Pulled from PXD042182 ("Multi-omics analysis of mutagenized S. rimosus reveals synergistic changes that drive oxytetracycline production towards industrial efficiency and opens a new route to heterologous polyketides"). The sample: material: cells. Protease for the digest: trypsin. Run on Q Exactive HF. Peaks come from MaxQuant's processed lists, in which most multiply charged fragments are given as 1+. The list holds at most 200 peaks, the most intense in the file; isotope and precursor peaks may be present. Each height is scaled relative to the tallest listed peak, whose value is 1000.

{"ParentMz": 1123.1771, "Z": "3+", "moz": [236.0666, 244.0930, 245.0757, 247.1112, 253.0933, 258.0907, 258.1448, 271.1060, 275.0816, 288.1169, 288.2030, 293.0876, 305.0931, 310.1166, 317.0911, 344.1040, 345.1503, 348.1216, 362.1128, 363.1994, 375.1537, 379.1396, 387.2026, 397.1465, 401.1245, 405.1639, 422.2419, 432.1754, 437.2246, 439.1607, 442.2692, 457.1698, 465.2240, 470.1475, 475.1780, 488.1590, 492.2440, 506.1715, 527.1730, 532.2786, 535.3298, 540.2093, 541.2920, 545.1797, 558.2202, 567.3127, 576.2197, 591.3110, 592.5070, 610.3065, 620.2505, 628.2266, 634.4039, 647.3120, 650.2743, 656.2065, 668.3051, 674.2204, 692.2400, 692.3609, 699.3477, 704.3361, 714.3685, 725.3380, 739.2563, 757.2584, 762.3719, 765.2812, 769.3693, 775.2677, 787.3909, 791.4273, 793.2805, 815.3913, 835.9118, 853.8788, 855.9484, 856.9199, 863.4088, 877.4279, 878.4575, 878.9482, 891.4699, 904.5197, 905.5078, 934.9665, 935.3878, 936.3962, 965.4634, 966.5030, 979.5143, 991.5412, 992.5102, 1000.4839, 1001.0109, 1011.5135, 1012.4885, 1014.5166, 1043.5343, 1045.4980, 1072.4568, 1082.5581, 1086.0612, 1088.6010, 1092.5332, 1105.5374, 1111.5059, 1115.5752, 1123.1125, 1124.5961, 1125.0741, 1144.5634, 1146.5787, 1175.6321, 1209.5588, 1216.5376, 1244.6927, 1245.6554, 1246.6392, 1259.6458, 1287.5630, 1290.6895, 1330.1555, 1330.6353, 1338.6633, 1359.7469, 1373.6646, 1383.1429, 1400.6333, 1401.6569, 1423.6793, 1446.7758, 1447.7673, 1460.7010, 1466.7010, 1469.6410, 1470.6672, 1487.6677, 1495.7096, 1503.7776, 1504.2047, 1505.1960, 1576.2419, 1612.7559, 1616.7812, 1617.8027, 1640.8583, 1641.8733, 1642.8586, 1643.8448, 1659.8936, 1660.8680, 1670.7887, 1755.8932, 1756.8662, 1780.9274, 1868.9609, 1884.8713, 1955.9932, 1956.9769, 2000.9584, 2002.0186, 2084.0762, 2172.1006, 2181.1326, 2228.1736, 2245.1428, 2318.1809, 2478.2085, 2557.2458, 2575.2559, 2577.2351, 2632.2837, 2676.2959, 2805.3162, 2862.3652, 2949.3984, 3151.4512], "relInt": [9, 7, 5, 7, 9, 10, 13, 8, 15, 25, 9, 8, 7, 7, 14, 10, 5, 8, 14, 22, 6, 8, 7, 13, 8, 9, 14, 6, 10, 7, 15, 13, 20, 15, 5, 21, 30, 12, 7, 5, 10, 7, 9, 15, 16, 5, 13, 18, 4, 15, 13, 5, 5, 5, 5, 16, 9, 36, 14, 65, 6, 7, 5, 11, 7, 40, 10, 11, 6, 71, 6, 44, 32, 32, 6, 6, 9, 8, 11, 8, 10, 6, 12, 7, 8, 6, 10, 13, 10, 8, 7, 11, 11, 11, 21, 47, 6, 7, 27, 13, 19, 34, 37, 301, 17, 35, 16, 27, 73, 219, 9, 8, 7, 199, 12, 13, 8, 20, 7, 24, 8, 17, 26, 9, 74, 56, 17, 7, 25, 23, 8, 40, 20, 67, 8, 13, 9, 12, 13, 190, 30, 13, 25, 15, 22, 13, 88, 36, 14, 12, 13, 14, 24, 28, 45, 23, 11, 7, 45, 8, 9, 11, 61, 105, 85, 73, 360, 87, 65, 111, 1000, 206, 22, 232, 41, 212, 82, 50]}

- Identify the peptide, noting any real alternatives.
  GC[Carbamidomethyl]GSGSGETPC[Carbamidomethyl]FSGASIDHGSALSPSLVTVETSR
Chance of being right: 99%

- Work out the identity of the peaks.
  253.0933 int DH
258.0907 int PC[Carbamidomethyl]
275.0816 b3+
305.0931 int C[Carbamidomethyl]GS
310.1166 int DHG
344.1040 b4-H2O+
362.1128 b4+
363.1994 y3+
375.1537 int SGET
397.1465 int DHGS
401.1245 b5-H2O+
488.1590 b6-H2O+
492.2440 y4+
506.1715 b6+
545.1797 b7-H2O+
591.3110 y5+
620.2505 int PC[Carbamidomethyl]FSGA
674.2204 b8-H2O+
692.2400 b8+
692.3609 y6+
765.2812 a9+
775.2677 b9-H2O+
791.4273 y7+
793.2805 b9+
878.4575 y17++
904.5197 y8+
991.5412 y9+
1086.0612 y22++
1088.6010 y10+
1175.6321 y11+
1330.1555 y26-NH3++
1338.6633 y26++
1359.7469 y13+
1446.7758 y14+
1447.7673 y14+ isotope
1466.7010 y29-NH3++
1503.7776 y15+
1640.8583 y16+
1641.8733 y16+ isotope
1755.8932 y17+
1868.9609 y18+
1955.9932 y19+
2084.0762 y21+
2318.1809 y23+
2478.2085 y24+
2557.2458 y25-H2O+
2575.2559 y25+
2676.2959 y26+
2805.3162 y27+
2862.3652 y28+
2949.3984 y29+

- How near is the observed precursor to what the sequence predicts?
  Calculation gives m/z 1123.1770, hence an error of +0.1 ppm.

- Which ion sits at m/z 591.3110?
  Ion y5+ is the peak at m/z 591.3110: the last 5 residues (VETSR), charge 1+.

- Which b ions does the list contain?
  b3, b4, b6, b8 and b9.

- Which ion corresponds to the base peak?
  m/z 2575.2559 corresponds to y25+, i.e. the last 25 residues (PCFSGASIDHGSALSPSLVTVETSR), charge 1+.